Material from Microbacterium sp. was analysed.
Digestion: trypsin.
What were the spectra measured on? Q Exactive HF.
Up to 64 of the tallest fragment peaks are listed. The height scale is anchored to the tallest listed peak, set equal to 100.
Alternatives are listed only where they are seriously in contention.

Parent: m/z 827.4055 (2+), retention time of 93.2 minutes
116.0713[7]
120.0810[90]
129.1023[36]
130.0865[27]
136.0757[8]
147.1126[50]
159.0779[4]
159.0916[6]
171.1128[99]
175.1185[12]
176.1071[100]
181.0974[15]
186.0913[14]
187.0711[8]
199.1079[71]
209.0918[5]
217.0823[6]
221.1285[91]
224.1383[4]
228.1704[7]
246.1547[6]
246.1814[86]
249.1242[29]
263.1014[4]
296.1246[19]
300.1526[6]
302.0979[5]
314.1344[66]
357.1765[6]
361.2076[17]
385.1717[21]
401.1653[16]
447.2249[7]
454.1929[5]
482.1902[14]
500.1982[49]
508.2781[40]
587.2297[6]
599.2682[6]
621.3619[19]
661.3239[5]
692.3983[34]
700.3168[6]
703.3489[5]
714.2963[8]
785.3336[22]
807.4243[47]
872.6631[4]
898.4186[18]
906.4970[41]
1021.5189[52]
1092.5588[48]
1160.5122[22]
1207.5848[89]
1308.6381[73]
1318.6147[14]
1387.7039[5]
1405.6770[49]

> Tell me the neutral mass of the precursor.
The calculation (m/z − 1.00728) × 2 returns 1652.796 Da.

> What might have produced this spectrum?
FTPTDADVDAIFDVK
Assignment confidence: 0.99
Other contenders: none

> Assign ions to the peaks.
ion	m/z
imm F	120.08
y1-H2O	129.10
y1-NH3	130.09
y1	147.11
DA-CO internal	159.08
TP-CO internal	171.11
TP-H2O internal	181.10
DA internal	187.07
TP internal	199.11
TD internal	217.08
a2	221.13
y2-H2O	228.17
y2	246.18
b2	249.12
FD internal	263.10
PTD-H2O internal	296.12
DAD internal	302.10
PTD internal	314.13
y3	361.21
PTDA internal	385.17
DADV internal	401.17
b4	447.22
PTDAD internal	500.20
y4	508.28
PTDADV internal	599.27
y5	621.36
y6	692.40
y13²⁺	703.35
y7	807.42
y8	906.50
y9	1021.52
y10	1092.56
y11	1207.58
y12	1308.64
y13	1405.68

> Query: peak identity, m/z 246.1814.
Identity of m/z 246.1814: y2 - the last 2 residues (VK), charge 1+.

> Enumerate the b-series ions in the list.
b2 and b4.